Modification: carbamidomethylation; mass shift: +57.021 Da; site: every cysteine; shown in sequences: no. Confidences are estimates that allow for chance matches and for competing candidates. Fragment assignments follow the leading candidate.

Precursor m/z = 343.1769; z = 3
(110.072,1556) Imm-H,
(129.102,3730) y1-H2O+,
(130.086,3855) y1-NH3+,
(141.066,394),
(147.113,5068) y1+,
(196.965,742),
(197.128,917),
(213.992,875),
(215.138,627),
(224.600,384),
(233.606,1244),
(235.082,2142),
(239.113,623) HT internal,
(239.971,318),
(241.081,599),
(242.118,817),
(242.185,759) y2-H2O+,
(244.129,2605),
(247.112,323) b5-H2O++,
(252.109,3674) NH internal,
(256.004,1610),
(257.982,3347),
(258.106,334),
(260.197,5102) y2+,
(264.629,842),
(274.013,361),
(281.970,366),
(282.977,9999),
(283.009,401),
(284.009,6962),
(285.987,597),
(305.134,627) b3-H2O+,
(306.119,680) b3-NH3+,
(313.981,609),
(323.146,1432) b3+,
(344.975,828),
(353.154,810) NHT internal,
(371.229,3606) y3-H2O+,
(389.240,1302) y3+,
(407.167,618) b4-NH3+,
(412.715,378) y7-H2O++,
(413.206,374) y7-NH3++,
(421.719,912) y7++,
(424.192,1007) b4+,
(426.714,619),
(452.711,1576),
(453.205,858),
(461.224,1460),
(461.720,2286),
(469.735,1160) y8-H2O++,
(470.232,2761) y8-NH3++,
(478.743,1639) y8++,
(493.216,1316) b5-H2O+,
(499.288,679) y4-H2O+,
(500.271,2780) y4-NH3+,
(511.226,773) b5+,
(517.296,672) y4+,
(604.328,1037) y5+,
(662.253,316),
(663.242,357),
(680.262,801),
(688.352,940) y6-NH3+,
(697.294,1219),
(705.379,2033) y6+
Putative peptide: ANHTSQEIK, secure, 99%
Mods: none; Calculated monoisotopic mass: 1026.5094 Da; Explained intensity: 52%; From protein: NF-kappa-B inhibitor delta (NFKBID, Q8NI38); Measured neutral mass: 1026.509 Da; Order taken from the database: none

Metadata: Sample: Homo sapiens. Fragment ions were generated by HCD.